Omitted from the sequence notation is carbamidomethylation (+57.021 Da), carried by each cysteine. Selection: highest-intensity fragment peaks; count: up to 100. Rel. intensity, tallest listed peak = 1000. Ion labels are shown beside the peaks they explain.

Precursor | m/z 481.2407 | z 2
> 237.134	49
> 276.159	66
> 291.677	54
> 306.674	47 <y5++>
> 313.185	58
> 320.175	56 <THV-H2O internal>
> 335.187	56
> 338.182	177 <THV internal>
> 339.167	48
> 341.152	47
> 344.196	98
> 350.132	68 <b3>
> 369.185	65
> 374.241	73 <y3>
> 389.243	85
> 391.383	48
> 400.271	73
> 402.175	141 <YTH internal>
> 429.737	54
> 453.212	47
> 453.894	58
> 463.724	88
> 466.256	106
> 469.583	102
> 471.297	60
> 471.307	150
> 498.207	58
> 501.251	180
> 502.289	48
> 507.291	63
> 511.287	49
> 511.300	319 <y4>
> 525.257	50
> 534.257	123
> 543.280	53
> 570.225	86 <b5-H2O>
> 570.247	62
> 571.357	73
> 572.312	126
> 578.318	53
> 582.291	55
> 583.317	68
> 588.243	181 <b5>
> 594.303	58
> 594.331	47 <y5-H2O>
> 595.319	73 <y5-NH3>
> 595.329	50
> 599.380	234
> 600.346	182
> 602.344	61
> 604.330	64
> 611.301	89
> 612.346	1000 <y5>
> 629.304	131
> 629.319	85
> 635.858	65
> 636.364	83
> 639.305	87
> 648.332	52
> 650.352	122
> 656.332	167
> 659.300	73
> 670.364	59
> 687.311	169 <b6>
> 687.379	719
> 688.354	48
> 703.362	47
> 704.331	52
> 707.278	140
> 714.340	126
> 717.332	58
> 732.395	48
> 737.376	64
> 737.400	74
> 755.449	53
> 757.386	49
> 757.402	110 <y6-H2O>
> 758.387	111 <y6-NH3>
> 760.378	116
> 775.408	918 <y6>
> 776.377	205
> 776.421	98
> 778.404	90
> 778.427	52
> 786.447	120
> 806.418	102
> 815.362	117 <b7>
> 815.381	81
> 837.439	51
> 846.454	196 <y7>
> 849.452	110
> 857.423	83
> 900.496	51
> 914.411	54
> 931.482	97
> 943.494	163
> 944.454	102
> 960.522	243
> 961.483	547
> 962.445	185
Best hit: DAYTHVQK (firm)
Elemental formula: C42H64N12O14; Share of listed intensity explained: 32%; Bonds covered: 7 of 7; Observed mass: 960.467 Da; Specificity: one end was not made by the enzyme; Residues the ladder does not order: none

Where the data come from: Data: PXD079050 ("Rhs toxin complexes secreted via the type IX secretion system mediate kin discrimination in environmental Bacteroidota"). The biological material was derived from Chryseobacterium nematophagum. Proteins were subjected to digestion with trypsin. Run on timsTOF HT.